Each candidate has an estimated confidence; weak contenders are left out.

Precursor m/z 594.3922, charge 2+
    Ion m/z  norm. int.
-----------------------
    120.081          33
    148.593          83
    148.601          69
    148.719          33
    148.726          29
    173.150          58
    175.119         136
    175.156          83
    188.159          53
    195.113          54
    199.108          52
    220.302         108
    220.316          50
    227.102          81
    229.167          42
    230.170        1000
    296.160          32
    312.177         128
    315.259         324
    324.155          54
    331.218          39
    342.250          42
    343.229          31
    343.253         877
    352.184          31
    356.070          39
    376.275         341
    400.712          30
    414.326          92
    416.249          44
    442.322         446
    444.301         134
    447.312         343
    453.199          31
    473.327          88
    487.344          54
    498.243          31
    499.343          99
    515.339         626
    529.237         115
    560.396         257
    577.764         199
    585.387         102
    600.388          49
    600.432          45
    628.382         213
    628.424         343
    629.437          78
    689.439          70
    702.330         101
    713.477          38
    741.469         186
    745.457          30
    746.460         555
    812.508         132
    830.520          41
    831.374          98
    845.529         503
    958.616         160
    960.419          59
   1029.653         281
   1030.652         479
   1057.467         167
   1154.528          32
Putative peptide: (+229.16)-LVGEIAK(+229.16)
Reliability: 99%
Modified residues: a TMT 6/10/11-plex tag on the N-terminus and a TMT 6/10/11-plex tag on K7
Intensity explained: 55%
Organism: Oceanidesulfovibrio marinus
Peaks accounted for:
ion	m/z
cleaved tag	230.170
b(1)	343.253
y(5)	746.460
y(6)	845.529
b(2)	442.322
y(2)	447.312
y(1)	376.275
a(1)	315.259
y(3)	560.396
b(4)	628.382
b(5)	741.469
b(6)	812.508
precursor-H2O(2+)	585.387
b(3)	499.343
a(2)	414.326
y(4)	689.439
a(4)	600.388
a(5)	713.477
Further peaks fit a co-eluting peptide: (+229.16)-TLAIPPEEGFGEHR, charge 3, m/z 594.65; its peaks: y(1) 175.119, y(2) 312.177, b(2) 444.301, y(4) 498.243, b(3) 515.339, b(4) 628.424, y(6) 702.330, y(7) 831.374, y(8) 960.419, y(9) 1057.467, y(10) 1154.528

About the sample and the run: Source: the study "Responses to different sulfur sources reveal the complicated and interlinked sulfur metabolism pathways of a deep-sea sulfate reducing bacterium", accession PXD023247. organism=Oceanidesulfovibrio marinus. Conditions of this sample: run type: fraction series; strain: CS1; material: cells. The digesting enzyme was trypsin. The spectra come from Q Exactive Plus, and fragmentation was by HCD.